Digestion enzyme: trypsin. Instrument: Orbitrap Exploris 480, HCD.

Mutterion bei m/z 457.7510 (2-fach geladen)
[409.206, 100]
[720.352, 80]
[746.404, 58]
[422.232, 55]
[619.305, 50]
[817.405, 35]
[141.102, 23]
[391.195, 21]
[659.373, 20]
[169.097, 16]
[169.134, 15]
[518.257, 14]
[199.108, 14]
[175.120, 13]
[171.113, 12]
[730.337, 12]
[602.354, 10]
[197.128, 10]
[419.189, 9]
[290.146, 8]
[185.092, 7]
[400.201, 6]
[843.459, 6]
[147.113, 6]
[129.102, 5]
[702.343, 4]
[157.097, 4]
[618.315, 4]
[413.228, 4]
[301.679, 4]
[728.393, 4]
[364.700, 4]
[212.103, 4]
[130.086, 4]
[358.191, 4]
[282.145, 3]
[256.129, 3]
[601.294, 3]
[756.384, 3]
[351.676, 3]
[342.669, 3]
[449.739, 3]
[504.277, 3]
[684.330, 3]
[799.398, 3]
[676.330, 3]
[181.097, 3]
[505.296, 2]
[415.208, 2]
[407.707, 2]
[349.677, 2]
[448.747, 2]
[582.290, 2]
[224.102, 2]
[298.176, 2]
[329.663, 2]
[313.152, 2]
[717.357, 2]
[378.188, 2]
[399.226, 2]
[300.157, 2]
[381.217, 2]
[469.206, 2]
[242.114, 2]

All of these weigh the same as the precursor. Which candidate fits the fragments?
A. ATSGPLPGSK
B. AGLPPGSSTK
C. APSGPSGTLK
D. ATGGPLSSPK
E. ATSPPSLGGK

C, namely APSGPSGTLK. Matching the b and y ions to the spectrum gives 3 for A, 3 for B, 11 for C, 3 for D and 3 for E.

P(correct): 99%
Fragment matches: y(1)-H2O at 129.102; y(1)-NH3 at 130.086; a(2) at 141.102; y(1) at 147.113; b(2) at 169.097; internal PSG-H2O at 224.102; internal PSG at 242.114; b(3) at 256.129; y(6)^2 at 301.679; b(4) at 313.152; y(8)-H2O^2 at 364.700; y(9)-H2O^2 at 413.228; y(9)^2 at 422.232; parent-H2O^2 at 448.747; y(5) at 505.296; y(6) at 602.354; y(7) at 659.373; y(8)-H2O at 728.393; y(8) at 746.404; y(9) at 843.459